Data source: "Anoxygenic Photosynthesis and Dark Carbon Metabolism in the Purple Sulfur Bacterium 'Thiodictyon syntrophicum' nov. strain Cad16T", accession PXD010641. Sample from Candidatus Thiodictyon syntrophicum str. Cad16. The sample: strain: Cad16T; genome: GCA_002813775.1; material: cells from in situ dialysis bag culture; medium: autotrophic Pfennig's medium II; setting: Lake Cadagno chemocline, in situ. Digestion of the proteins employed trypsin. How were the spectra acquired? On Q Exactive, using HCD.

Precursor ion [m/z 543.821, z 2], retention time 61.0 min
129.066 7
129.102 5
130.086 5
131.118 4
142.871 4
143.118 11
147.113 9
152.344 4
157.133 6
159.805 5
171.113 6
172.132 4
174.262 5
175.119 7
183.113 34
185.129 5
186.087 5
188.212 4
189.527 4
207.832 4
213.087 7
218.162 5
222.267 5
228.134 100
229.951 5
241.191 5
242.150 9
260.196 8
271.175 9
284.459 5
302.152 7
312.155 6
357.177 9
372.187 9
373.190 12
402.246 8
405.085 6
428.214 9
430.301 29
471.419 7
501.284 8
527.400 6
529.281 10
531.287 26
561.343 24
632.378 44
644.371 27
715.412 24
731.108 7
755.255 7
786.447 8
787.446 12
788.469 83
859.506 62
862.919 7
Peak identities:
129.066  b2
129.102  y1-H2O
130.086  y1-NH3
143.118  internal AV-CO
147.113  y1
171.113  internal AV
228.134  b3
260.196  y2
302.152  internal VAM
373.190  internal AMGL
430.301  y4
561.343  y5
632.378  y6
788.469  y8
859.506  y9
Proposed sequence: GAVAGVAMGLIK, 99%
Formula: C48H87N13O13S
Theoretical neutral mass: 1085.6267 Da
Bonds covered: 8 of 11
From protein: Polyribonucleotide nucleotidyltransferase (pnp, A0A2K8U6C0)
Protein's organism: Candidatus Thiodictyon
Precursor neutral mass: 1085.627 Da
Probable second peptide in the scan: LQDAPDVTAAIEVQR/3 at m/z 542.62, with y1 175.119, b2 242.150, b3 357.177, y3 402.246, b4 428.214, y4 531.287, y5 644.371, y6 715.412, y7 786.447